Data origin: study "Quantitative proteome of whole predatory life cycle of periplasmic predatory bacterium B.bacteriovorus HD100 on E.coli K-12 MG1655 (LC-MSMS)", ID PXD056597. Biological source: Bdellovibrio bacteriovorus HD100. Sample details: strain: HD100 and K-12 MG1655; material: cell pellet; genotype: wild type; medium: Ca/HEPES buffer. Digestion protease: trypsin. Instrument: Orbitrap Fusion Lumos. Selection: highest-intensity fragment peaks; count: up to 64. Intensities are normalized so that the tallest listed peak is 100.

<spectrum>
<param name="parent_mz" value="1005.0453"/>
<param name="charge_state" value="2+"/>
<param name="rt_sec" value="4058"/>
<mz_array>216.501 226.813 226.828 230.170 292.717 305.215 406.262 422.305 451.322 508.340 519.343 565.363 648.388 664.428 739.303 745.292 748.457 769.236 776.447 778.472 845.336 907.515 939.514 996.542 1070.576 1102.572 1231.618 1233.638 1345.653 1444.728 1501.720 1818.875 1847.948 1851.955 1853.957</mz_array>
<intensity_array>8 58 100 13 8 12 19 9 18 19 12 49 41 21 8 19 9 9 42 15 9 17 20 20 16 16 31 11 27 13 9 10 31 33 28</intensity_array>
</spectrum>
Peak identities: 305.215: cleaved tag | 406.262: b1 | 451.322: y1 | 508.340: y2 | 519.343: b2 | 565.363: y3 | 648.388: b3 | 664.428: y4 | 776.447: b4 | 778.472: y5 | 907.515: y6 | 939.514: b5 | 996.542: p-NH3^2 | 1070.576: y7 | 1102.572: b6 | 1231.618: b7 | 1233.638: y8 | 1345.653: b8 | 1444.728: b9
Proposed peptide: (+304.21)-TLEQYYENVGGK(+304.21) (confidence 99%)
Molecular formula: C78[13C]14H143N17[15N]4O28 | Precursor mass error: -0.1 ppm | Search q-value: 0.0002 | Taxon: Bdellovibrio bacteriovorus | Stretches of unproven order: none